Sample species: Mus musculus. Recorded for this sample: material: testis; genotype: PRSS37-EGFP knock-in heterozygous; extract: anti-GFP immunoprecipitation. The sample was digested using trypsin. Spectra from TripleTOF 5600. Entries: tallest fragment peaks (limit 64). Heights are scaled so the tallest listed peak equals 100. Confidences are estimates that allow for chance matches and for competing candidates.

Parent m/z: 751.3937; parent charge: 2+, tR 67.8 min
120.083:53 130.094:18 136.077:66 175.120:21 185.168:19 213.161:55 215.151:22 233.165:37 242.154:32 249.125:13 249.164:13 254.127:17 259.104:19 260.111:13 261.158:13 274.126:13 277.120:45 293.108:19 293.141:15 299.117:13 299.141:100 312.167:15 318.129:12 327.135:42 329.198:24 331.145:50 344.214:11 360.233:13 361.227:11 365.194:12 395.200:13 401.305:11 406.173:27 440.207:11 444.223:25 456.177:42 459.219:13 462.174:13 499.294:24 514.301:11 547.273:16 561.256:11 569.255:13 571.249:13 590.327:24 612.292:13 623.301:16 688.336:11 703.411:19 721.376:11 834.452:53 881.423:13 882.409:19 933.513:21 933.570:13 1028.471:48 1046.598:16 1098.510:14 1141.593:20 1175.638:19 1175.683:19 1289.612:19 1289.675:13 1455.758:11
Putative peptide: YYEIVMLC(+57.02)GLLK
Match confidence: secure, 99%
Mods: carbamidomethylation on C8
Theoretical neutral mass: 1500.7720 Da
Intensity explained: 30%
Bond coverage: 6 of 11
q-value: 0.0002
Fragment matches: 299.14 (a2), 136.08 (imm(Y)), 834.45 (y7), 327.14 (b2), 456.18 (b3), 444.22 (int(LC(+57.02)GL)), 590.33 (y5), 933.51 (y8), 1175.64 (y10), 703.41 (y6), 1046.60 (y9), 569.26 (b4)